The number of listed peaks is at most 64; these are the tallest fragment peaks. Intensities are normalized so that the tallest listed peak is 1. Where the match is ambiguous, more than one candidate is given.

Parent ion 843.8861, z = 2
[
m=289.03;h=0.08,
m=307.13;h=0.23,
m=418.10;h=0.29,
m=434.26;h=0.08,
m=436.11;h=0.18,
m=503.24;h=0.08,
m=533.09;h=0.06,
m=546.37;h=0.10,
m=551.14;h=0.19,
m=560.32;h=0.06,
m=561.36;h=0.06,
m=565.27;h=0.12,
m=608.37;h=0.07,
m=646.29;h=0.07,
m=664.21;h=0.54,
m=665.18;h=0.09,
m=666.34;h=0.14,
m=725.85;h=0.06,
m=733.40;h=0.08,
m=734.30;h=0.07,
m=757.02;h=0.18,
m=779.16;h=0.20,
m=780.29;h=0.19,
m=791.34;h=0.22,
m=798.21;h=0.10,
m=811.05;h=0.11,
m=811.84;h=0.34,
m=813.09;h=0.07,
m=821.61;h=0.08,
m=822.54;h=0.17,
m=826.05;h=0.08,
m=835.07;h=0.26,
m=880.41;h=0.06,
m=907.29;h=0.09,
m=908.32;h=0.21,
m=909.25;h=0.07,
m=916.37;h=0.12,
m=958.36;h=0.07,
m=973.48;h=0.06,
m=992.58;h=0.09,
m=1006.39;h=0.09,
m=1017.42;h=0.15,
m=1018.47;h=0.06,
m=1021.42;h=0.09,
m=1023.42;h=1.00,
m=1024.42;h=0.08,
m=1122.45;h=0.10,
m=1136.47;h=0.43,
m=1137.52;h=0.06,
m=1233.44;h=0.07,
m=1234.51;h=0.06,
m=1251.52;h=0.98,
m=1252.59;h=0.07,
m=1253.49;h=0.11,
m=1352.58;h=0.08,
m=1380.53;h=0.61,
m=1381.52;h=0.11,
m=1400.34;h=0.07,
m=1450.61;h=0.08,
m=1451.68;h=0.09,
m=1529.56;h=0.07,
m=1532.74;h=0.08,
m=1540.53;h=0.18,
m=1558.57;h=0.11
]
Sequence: GFMTNGADIDEC[+57.0215]K[+229.1629] [outside chance, 30%]
Ions assigned: b5-H2O 533.09, b5 551.14, b6 608.37, precursor-H2O^2 835.07, b9 907.29, y8 1136.47, y8 M+1 1137.52, y9-NH3 1233.44, y9-NH3 M+1 1234.51

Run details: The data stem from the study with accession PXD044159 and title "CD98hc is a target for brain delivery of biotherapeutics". Sampled organism(s): Homo sapiens. The protease here was trypsin. Peptides were fragmented with CID and the spectra were recorded on Orbitrap Fusion. Expect fragment mass errors of up to 0.5 m/z.